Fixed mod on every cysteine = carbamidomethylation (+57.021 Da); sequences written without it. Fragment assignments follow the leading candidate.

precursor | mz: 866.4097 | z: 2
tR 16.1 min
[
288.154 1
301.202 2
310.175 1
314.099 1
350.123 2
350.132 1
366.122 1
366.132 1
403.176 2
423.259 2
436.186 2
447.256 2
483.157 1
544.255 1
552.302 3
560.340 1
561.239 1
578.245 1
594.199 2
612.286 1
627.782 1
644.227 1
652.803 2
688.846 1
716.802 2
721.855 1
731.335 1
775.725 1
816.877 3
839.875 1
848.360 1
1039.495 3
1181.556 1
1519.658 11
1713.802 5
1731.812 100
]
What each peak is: 423.26 y3 +YLK, 552.30 y4 +E, 1519.66 y12, 816.88 y13^2 +I, 544.26 b5, 1731.81 parent
Best candidate: VISEDFDMKDEYLK
Confidence: very likely
Alternatives: none in contention
PTMs: none
Elemental formula: C77H118N16O27S
Calculated monoisotopic mass: 1730.8073 Da
Precursor mass error: -1.4 ppm
Matched intensity: 72%
Bonds covered: 5 of 13
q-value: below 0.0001
Protein match: Protein DOM34 (DOM34, P33309)
Position in protein: 69-82
Taxon: Saccharomyces cerevisiae
Observed mass: 1730.805 Da
Order not shown by the fragments: S3-D5, F6-D10, Y12-K14

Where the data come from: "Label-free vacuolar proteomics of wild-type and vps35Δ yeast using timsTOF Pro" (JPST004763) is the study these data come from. The sample was sourced from Saccharomyces cerevisiae. Vacuoles were isolated from wild-type and vps35 deletion Saccharomyces cerevisiae grown to stationary phase and analysed by label-free proteomics. The aim was to identify retromer cargoes that accumulate in vacuoles when the retromer subunit Vps35 is missing. Recorded for this sample: strain: BY4741; material: isolated vacuoles; genotype: vps35 deletion; time: stationary phase. Digest: trypsin. Source instrument: timsTOF Pro.